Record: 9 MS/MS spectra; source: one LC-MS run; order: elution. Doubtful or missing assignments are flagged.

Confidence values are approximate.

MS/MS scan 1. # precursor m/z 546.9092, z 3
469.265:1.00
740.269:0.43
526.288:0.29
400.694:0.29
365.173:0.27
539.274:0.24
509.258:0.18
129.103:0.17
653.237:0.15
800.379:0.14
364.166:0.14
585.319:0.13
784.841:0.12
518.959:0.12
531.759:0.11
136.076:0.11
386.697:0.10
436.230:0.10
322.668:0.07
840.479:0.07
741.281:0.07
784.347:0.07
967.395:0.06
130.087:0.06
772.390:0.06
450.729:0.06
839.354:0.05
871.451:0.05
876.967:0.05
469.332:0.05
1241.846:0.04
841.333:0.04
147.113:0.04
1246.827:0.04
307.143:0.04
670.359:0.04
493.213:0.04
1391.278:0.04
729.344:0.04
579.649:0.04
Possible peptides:
  ASGRHYGAVSC(cam)EGC(cam)K 0.99
Protein: Nuclear receptor subfamily 2 group C member 2 (NR2C2, P49116)
Annotated peaks:
469.265:1.00 <n/a>
740.269:0.43 <y6>
526.288:0.29 <n/a>
400.694:0.29 <b8++>
365.173:0.27 <b7++>
539.274:0.24 <n/a>
509.258:0.18 <b5>
129.103:0.17 <y1-H2O>
653.237:0.15 <y5>
800.379:0.14 <b8>
364.166:0.14 <y3>
585.319:0.13 <n/a>
784.841:0.12 <y14++ 13C>
518.959:0.12 <n/a>
531.759:0.11 <n/a>
136.076:0.11 <imm Y>
386.697:0.10 <n/a>
436.230:0.10 <n/a>
322.668:0.07 <n/a>
840.479:0.07 <n/a>
741.281:0.07 <n/a>
784.347:0.07 <y14++>
967.395:0.06 <y9>
130.087:0.06 <y1-NH3>
772.390:0.06 <a8>
450.729:0.06 <n/a>
839.354:0.05 <n/a>
871.451:0.05 <n/a>
876.967:0.05 <n/a>
469.332:0.05 <n/a>
1241.846:0.04 <n/a>
841.333:0.04 <n/a>
147.113:0.04 <y1>
1246.827:0.04 <n/a>
307.143:0.04 <y2>
670.359:0.04 <n/a>
493.213:0.04 <y4>
1391.278:0.04 <n/a>
729.344:0.04 <b7>
579.649:0.04 <n/a>

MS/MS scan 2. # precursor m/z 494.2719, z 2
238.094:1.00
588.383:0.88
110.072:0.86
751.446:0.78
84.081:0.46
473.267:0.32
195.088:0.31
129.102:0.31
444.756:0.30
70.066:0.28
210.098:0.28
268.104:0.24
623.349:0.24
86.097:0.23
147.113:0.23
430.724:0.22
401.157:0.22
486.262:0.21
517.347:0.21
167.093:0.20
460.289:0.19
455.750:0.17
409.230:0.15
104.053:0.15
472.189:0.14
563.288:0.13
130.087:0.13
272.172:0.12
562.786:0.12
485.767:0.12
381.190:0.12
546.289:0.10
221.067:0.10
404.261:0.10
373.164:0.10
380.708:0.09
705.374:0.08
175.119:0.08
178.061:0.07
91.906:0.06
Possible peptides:
  (ac)-GHYAITRK 0.99
Protein: E3 ubiquitin-protein ligase RNF216 (RNF216, Q9NWF9)
Annotated peaks:
238.094:1.00 <n/a>
588.383:0.88 <y5>
110.072:0.86 <imm H>
751.446:0.78 <y6>
84.081:0.46 <imm K-NH3>
473.267:0.32 <n/a>
195.088:0.31 <n/a>
129.102:0.31 <y1-H2O>
444.756:0.30 <y7++>
70.066:0.28 <n/a>
210.098:0.28 <n/a>
268.104:0.24 <n/a>
623.349:0.24 <n/a>
86.097:0.23 <imm L/I>
147.113:0.23 <y1>
430.724:0.22 <n/a>
401.157:0.22 <n/a>
486.262:0.21 <n/a>
517.347:0.21 <y4>
167.093:0.20 <n/a>
460.289:0.19 <n/a>
455.750:0.17 <n/a>
409.230:0.15 <n/a>
104.053:0.15 <n/a>
472.189:0.14 <n/a>
563.288:0.13 <n/a>
130.087:0.13 <y1-NH3>
272.172:0.12 <n/a>
562.786:0.12 <n/a>
485.767:0.12 <n/a>
381.190:0.12 <n/a>
546.289:0.10 <n/a>
221.067:0.10 <n/a>
404.261:0.10 <y3>
373.164:0.10 <n/a>
380.708:0.09 <n/a>
705.374:0.08 <n/a>
175.119:0.08 <n/a>
178.061:0.07 <n/a>
91.906:0.06 <n/a>

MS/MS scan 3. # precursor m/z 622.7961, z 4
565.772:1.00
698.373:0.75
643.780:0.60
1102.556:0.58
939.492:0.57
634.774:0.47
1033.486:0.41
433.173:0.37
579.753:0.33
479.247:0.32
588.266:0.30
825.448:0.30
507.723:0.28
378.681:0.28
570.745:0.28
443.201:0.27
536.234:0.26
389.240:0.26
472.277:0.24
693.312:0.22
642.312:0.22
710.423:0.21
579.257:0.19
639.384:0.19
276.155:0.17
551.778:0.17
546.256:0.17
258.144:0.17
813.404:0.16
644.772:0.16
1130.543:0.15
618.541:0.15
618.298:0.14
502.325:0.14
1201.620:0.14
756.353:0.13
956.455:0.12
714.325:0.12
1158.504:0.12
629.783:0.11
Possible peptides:
  NARHYNEEGSQVYNDAHILEK selected as M+1 0.90
Protein: Protein polybromo-1 (PBRM1, Q86U86)
Annotated peaks:
565.772:1.00 <n/a>
698.373:0.75 <n/a>
643.780:0.60 <b11++>
1102.556:0.58 <y9>
939.492:0.57 <y8>
634.774:0.47 <b11-H2O++>
1033.486:0.41 <n/a>
433.173:0.37 <n/a>
579.753:0.33 <b10++>
479.247:0.32 <b4>
588.266:0.30 <n/a>
825.448:0.30 <y7>
507.723:0.28 <b8++>
378.681:0.28 <b6++>
570.745:0.28 <b10-H2O++>
443.201:0.27 <b7++>
536.234:0.26 <b9++>
389.240:0.26 <y3>
472.277:0.24 <n/a>
693.312:0.22 <b12++>
642.312:0.22 <b5>
710.423:0.21 <y6>
579.257:0.19 <n/a>
639.384:0.19 <y5>
276.155:0.17 <y2>
551.778:0.17 <y9++>
546.256:0.17 <n/a>
258.144:0.17 <y2-H2O>
813.404:0.16 <n/a>
644.772:0.16 <n/a>
1130.543:0.15 <n/a>
618.541:0.15 <n/a>
618.298:0.14 <precursor-NH3++++>
502.325:0.14 <y4>
1201.620:0.14 <y10>
756.353:0.13 <b6>
956.455:0.12 <n/a>
714.325:0.12 <n/a>
1158.504:0.12 <b10>
629.783:0.11 <n/a>

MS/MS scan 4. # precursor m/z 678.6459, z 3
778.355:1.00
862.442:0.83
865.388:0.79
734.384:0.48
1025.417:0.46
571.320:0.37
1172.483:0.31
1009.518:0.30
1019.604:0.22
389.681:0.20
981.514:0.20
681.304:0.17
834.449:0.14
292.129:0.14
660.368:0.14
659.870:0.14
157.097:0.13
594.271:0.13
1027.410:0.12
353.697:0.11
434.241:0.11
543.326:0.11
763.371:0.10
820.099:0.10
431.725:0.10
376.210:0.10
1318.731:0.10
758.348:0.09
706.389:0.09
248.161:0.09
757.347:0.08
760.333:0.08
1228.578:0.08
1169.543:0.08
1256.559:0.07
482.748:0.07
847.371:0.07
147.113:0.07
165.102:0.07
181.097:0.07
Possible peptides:
  VDRTVYQFC(cam)SPSC(cam)WTK 0.99
Protein: Zinc finger MYM-type protein 3 (ZMYM3, Q14202)
Annotated peaks:
778.355:1.00 <y6>
862.442:0.83 <b7>
865.388:0.79 <y7>
734.384:0.48 <b6>
1025.417:0.46 <y8>
571.320:0.37 <b5>
1172.483:0.31 <y9>
1009.518:0.30 <b8>
1019.604:0.22 <n/a>
389.681:0.20 <y6++>
981.514:0.20 <a8>
681.304:0.17 <y5>
834.449:0.14 <a7>
292.129:0.14 <YQ internal>
660.368:0.14 <n/a>
659.870:0.14 <n/a>
157.097:0.13 <n/a>
594.271:0.13 <y4>
1027.410:0.12 <n/a>
353.697:0.11 <n/a>
434.241:0.11 <y3>
543.326:0.11 <a5>
763.371:0.10 <n/a>
820.099:0.10 <n/a>
431.725:0.10 <b7++>
376.210:0.10 <n/a>
1318.731:0.10 <n/a>
758.348:0.09 <n/a>
706.389:0.09 <a6>
248.161:0.09 <y2>
757.347:0.08 <n/a>
760.333:0.08 <n/a>
1228.578:0.08 <n/a>
1169.543:0.08 <b9>
1256.559:0.07 <n/a>
482.748:0.07 <n/a>
847.371:0.07 <y7-H2O>
147.113:0.07 <y1>
165.102:0.07 <n/a>
181.097:0.07 <n/a>

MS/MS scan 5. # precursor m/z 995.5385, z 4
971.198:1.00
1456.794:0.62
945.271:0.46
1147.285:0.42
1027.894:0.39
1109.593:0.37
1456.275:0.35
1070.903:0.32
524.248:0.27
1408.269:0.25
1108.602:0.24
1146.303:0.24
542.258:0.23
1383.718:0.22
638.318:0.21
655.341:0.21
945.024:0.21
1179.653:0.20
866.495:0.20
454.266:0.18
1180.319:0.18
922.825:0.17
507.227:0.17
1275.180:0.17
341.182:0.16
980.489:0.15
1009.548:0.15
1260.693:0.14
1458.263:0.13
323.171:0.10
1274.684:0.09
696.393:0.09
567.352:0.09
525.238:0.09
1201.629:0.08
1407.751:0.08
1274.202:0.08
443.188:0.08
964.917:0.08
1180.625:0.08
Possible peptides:
  SNPGSVIIEGLPPGIPFRKPC(cam)TFGSQNLERILAVADK selected as M+1 0.55
  SNPGSVIIEGLPPGIPFRKPC(cam)TFGSQN(deam)LERILAVADK 0.15
  SNPGSVIIEGLPPGIPFRKPC(cam)TFGSQ(deam)NLERILAVADK 0.15
Protein: General transcription factor II-I repeat domain-containing protein 1 (GTF2IRD1, Q9UHL9)
Annotated peaks, taking the likeliest candidate:
971.198:1.00 <y26+++>
1456.794:0.62 <y13>
945.271:0.46 <y35++++ 13C>
1147.285:0.42 <n/a>
1027.894:0.39 <y28+++>
1109.593:0.37 <n/a>
1456.275:0.35 <y26++>
1070.903:0.32 <y29+++>
524.248:0.27 <b6-H2O>
1408.269:0.25 <n/a>
1108.602:0.24 <y30+++>
1146.303:0.24 <y31+++>
542.258:0.23 <b6>
1383.718:0.22 <n/a>
638.318:0.21 <b7-NH3>
655.341:0.21 <b7>
945.024:0.21 <y35++++>
1179.653:0.20 <n/a>
866.495:0.20 <n/a>
454.266:0.18 <PGSVI internal>
1180.319:0.18 <n/a>
922.825:0.17 <n/a>
507.227:0.17 <n/a>
1275.180:0.17 <n/a>
341.182:0.16 <PGSV internal>
980.489:0.15 <n/a>
1009.548:0.15 <n/a>
1260.693:0.14 <n/a>
1458.263:0.13 <n/a>
323.171:0.10 <n/a>
1274.684:0.09 <n/a>
696.393:0.09 <n/a>
567.352:0.09 <PGSVII internal>
525.238:0.09 <b6-NH3>
1201.629:0.08 <n/a>
1407.751:0.08 <y25++>
1274.202:0.08 <y22++>
443.188:0.08 <b5>
964.917:0.08 <n/a>
1180.625:0.08 <n/a>

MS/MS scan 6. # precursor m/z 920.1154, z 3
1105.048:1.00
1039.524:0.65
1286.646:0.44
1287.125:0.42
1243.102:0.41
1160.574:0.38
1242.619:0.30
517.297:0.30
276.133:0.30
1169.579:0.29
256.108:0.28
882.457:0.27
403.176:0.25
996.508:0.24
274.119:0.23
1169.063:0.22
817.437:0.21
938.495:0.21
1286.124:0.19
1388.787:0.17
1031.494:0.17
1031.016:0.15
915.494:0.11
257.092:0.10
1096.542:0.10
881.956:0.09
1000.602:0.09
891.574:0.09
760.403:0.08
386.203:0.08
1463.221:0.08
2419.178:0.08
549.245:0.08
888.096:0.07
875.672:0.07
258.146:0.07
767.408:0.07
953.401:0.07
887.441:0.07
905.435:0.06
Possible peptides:
  WSFQMSDLENMTSAERITILQEK selected as M+1 0.90
Protein: AT-rich interactive domain-containing protein 4B (ARID4B, Q4LE39)
Annotated peaks:
1105.048:1.00 <y19++>
1039.524:0.65 <y18++>
1286.646:0.44 <n/a>
1287.125:0.42 <n/a>
1243.102:0.41 <n/a>
1160.574:0.38 <y20-NH3++>
1242.619:0.30 <y21++>
517.297:0.30 <y4>
276.133:0.30 <FQ internal>
1169.579:0.29 <n/a>
256.108:0.28 <b2-H2O>
882.457:0.27 <y15++ 13C>
403.176:0.25 <b3-H2O>
996.508:0.24 <n/a>
274.119:0.23 <b2>
1169.063:0.22 <y20++>
817.437:0.21 <y14++>
938.495:0.21 <y16++>
1286.124:0.19 <y22++>
1388.787:0.17 <y12>
1031.494:0.17 <n/a>
1031.016:0.15 <y18-NH3++>
915.494:0.11 <n/a>
257.092:0.10 <n/a>
1096.542:0.10 <y19-NH3++>
881.956:0.09 <y15++>
1000.602:0.09 <y8>
891.574:0.09 <n/a>
760.403:0.08 <y13++>
386.203:0.08 <y3-H2O>
1463.221:0.08 <n/a>
2419.178:0.08 <n/a>
549.245:0.08 <b4>
888.096:0.07 <n/a>
875.672:0.07 <n/a>
258.146:0.07 <y2-H2O>
767.408:0.07 <n/a>
953.401:0.07 <n/a>
887.441:0.07 <n/a>
905.435:0.06 <n/a>

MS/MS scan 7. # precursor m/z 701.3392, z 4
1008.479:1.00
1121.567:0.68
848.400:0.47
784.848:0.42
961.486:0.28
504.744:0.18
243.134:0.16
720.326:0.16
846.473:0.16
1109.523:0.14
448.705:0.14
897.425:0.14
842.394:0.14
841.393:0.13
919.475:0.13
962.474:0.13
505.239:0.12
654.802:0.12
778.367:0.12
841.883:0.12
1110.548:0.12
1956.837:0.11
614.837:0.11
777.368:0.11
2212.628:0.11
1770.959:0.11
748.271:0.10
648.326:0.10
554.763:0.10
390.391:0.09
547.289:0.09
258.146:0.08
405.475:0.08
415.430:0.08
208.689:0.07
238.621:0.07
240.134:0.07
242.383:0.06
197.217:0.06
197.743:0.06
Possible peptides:
  LPTHPFEADLLEMAEM(ox)IAEDEEKK 0.85
  none of these 0.15
Protein: Zinc finger MYM-type protein 4 (ZMYM4, Q5VZL5)
Annotated peaks:
1008.479:1.00 <b9>
1121.567:0.68 <b10>
848.400:0.47 <y7>
784.848:0.42 <y13++>
961.486:0.28 <y8>
504.744:0.18 <b9++>
243.134:0.16 <LE internal>
720.326:0.16 <y12++>
846.473:0.16 <n/a>
1109.523:0.14 <n/a>
448.705:0.14 <n/a>
897.425:0.14 <n/a>
842.394:0.14 <n/a>
841.393:0.13 <y14++>
919.475:0.13 <n/a>
962.474:0.13 <n/a>
505.239:0.12 <n/a>
654.802:0.12 <y11++>
778.367:0.12 <n/a>
841.883:0.12 <n/a>
1110.548:0.12 <n/a>
1956.837:0.11 <n/a>
614.837:0.11 <n/a>
777.368:0.11 <y6>
2212.628:0.11 <n/a>
1770.959:0.11 <n/a>
748.271:0.10 <n/a>
648.326:0.10 <y5>
554.763:0.10 <y9++>
390.391:0.09 <n/a>
547.289:0.09 <n/a>
258.146:0.08 <y4-H2O++>
405.475:0.08 <n/a>
415.430:0.08 <n/a>
208.689:0.07 <n/a>
238.621:0.07 <n/a>
240.134:0.07 <n/a>
242.383:0.06 <n/a>
197.217:0.06 <n/a>
197.743:0.06 <n/a>

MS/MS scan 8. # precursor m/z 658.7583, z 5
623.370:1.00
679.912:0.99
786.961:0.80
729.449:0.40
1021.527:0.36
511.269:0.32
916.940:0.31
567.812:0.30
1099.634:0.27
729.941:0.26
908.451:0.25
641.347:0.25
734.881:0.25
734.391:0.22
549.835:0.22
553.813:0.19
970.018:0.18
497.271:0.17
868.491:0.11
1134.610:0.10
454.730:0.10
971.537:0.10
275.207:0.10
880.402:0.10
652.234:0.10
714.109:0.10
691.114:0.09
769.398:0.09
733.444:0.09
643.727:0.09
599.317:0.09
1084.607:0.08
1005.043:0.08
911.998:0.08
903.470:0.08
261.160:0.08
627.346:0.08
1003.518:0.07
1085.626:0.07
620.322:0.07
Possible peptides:
  HADKEDLVILFADSYDVLFASGPRELLKK 0.90
Protein: Procollagen-lysine,2-oxoglutarate 5-dioxygenase 1 (PLOD1, Q02809)
Annotated peaks:
623.370:1.00 <y11++>
679.912:0.99 <y12++>
786.961:0.80 <y14++>
729.449:0.40 <y13++>
1021.527:0.36 <b9>
511.269:0.32 <b9++>
916.940:0.31 <b16++>
567.812:0.30 <b10++>
1099.634:0.27 <n/a>
729.941:0.26 <n/a>
908.451:0.25 <b8>
641.347:0.25 <b11++>
734.881:0.25 <n/a>
734.391:0.22 <n/a>
549.835:0.22 <y10++>
553.813:0.19 <n/a>
970.018:0.18 <n/a>
497.271:0.17 <n/a>
868.491:0.11 <y15++>
1134.610:0.10 <b10>
454.730:0.10 <b8++>
971.537:0.10 <n/a>
275.207:0.10 <y2>
880.402:0.10 <n/a>
652.234:0.10 <n/a>
714.109:0.10 <n/a>
691.114:0.09 <n/a>
769.398:0.09 <n/a>
733.444:0.09 <n/a>
643.727:0.09 <n/a>
599.317:0.09 <n/a>
1084.607:0.08 <n/a>
1005.043:0.08 <y18++>
911.998:0.08 <y16++>
903.470:0.08 <n/a>
261.160:0.08 <LF internal>
627.346:0.08 <n/a>
1003.518:0.07 <b9-H2O>
1085.626:0.07 <n/a>
620.322:0.07 <n/a>

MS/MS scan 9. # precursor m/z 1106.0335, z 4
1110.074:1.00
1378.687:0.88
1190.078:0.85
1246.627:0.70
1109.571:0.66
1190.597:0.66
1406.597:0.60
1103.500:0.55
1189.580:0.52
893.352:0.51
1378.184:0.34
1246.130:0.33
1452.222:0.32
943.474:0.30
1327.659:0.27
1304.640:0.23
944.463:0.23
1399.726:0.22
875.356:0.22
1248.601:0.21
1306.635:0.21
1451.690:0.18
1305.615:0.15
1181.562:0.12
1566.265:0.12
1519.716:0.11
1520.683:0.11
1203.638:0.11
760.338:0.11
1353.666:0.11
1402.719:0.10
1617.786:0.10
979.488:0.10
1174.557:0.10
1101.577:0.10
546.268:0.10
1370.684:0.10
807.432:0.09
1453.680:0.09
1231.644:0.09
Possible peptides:
  (carb)-YYGHGANSPISTDLFTYLC(cam)PALLYQIDSRLC(cam)IEHFDK 0.90
Protein: Zinc transporter ZIP10 (SLC39A10, Q9ULF5)
Annotated peaks:
1110.074:1.00 <y18++ 13C>
1378.687:0.88 <y22++ 13C>
1190.078:0.85 <y19++ 13C>
1246.627:0.70 <y20++ 13C>
1109.571:0.66 <y18++>
1190.597:0.66 <n/a>
1406.597:0.60 <b13>
1103.500:0.55 <b10>
1189.580:0.52 <y19++>
893.352:0.51 <b8>
1378.184:0.34 <y22++>
1246.130:0.33 <y20++>
1452.222:0.32 <n/a>
943.474:0.30 <n/a>
1327.659:0.27 <y21++>
1304.640:0.23 <y10>
944.463:0.23 <n/a>
1399.726:0.22 <n/a>
875.356:0.22 <n/a>
1248.601:0.21 <n/a>
1306.635:0.21 <n/a>
1451.690:0.18 <n/a>
1305.615:0.15 <n/a>
1181.562:0.12 <n/a>
1566.265:0.12 <n/a>
1519.716:0.11 <n/a>
1520.683:0.11 <n/a>
1203.638:0.11 <n/a>
760.338:0.11 <b14++>
1353.666:0.11 <n/a>
1402.719:0.10 <n/a>
1617.786:0.10 <n/a>
979.488:0.10 <n/a>
1174.557:0.10 <n/a>
1101.577:0.10 <n/a>
546.268:0.10 <y4>
1370.684:0.10 <n/a>
807.432:0.09 <n/a>
1453.680:0.09 <n/a>
1231.644:0.09 <n/a>

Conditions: Taxon: Homo sapiens. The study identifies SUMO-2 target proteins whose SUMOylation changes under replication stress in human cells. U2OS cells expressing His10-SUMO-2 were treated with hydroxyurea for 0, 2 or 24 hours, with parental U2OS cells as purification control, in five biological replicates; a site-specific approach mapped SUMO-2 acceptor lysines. Sample details: strain: U2OS; treatment: hydroxyurea; time: 2 h; extract: His10-SUMO-2 conjugate purification (denaturing). Protease used: trypsin. The experiment used HCD for fragmentation.